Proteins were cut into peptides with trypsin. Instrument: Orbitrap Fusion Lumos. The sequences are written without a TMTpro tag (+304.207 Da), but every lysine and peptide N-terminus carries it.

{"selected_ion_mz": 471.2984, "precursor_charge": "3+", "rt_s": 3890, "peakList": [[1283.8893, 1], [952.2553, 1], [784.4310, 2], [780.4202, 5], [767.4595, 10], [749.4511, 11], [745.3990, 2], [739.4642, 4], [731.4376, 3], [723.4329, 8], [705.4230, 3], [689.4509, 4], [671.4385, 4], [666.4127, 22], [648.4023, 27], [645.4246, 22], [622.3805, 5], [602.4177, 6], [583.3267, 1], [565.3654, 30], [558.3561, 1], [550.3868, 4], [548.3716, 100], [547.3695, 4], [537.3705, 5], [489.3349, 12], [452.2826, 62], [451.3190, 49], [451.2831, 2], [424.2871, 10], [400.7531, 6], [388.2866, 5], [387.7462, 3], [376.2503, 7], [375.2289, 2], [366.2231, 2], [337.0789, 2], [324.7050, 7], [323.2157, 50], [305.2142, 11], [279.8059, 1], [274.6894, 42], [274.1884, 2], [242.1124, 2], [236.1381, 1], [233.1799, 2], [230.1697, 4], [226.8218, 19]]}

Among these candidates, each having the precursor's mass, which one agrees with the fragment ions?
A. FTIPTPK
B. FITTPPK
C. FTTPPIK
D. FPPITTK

FITTPPK, choice B.

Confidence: 98%
Peak annotations:
- 274.6894: y_2++
- 305.2142: tag ion
- 323.2157: y_3++
- 424.2871: a_1
- 451.3190: y_1
- 452.2826: b_1
- 537.3705: a_2
- 548.3716: y_2
- 565.3654: b_2
- 645.4246: y_3
- 648.4023: b_3-H2O
- 666.4127: b_3
- 739.4642: a_4
- 749.4511: b_4-H2O
- 767.4595: b_4